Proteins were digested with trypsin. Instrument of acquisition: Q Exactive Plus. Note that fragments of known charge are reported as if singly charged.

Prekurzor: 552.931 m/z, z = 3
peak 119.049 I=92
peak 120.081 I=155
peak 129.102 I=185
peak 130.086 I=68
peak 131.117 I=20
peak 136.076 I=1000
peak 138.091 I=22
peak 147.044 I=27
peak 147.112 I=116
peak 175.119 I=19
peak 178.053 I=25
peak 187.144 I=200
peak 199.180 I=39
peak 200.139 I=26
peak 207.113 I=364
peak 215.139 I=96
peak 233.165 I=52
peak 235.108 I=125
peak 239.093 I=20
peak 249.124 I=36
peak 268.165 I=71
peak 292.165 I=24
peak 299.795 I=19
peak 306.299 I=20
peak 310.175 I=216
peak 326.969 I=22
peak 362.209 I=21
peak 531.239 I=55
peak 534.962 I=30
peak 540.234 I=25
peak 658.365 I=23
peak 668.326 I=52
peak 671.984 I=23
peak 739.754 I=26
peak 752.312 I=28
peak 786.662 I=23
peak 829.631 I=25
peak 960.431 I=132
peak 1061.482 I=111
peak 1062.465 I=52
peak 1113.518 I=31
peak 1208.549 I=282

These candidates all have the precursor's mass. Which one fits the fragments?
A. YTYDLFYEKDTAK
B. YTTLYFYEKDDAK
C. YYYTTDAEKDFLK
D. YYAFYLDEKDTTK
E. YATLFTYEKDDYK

(E)
Matched ions (b and y): 1 for A, 1 for B, 1 for C, 1 for D and 9 for E.

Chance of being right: 99%
What each peak is:
ion	m/z
Imm-Y	136.08
a2	207.11
y9	1208.55
y2	310.18
TL-CO internal	187.14
y1-H2O	129.10
Imm-F	120.08
y7	960.43
b2	235.11
y1	147.11
y8	1061.48
TL internal	215.14
y1-NH3	130.09
y8^2+	531.24
y5	668.33
FT internal	249.12
y4	540.23
y2-H2O	292.17
TLF internal	362.21